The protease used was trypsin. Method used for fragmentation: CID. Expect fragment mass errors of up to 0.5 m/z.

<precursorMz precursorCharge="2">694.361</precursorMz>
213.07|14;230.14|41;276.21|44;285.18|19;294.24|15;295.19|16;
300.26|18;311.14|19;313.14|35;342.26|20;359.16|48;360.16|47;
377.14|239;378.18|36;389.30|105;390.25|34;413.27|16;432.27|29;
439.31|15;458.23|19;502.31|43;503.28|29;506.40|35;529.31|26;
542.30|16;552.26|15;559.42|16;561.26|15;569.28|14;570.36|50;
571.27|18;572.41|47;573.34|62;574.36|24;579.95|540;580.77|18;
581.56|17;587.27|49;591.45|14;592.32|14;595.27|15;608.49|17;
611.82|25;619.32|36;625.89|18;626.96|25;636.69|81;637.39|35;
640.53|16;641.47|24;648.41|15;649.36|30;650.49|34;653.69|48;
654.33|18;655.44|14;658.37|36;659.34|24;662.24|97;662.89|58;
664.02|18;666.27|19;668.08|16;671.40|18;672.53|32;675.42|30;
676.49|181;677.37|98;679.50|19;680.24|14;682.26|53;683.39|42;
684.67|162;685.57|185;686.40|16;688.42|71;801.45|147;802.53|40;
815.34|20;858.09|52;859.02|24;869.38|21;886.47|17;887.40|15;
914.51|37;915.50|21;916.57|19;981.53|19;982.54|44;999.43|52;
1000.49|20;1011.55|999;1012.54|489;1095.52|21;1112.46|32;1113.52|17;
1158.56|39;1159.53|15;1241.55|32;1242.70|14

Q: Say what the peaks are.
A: y2+ +EK at 276.21 | y3+ +I at 389.30 | y4+ +I at 502.31 | y5+ +A at 573.34 | y6+ +D at 688.42 | y7+ +L at 801.45 | y8+ +L at 914.51 | y9+ +P at 1011.55 | y9++ at 506.40 | y10+ +M[+15.9949] at 1158.56 | y10++ at 579.95 | y11++ +N at 636.69 | b2+ +DN at 230.14 | b3+ +M[+15.9949] at 377.14 | b5+ +PL at 587.27 | b7+ +LD at 815.34 | b9+ +AI at 999.43 | b10+ +I at 1112.46 | b11+ +E at 1241.55 | b3-H2O+ at 359.16 | b5-NH3+ at 570.36 | b6-H2O+ at 682.26 | b8-NH3+ at 869.38 | b9-NH3+ at 982.54 | b10-NH3+ at 1095.52 | p-H2O++ at 685.57 | b3+ M+1 at 378.18 | y3+ M+1 at 390.25 | b5-NH3+ M+1 at 571.27 | y5+ M+1 at 574.36 | y7+ M+1 at 802.53 | y8+ M+1 at 915.50 | b9+ M+1 at 1000.49 | y9+ M+1 at 1012.54 | b10+ M+1 at 1113.52 | y10+ M+1 at 1159.53 | b11+ M+1 at 1242.70

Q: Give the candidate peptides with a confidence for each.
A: {"DNM[+15.9949]PLLDAIIEK": 0.99}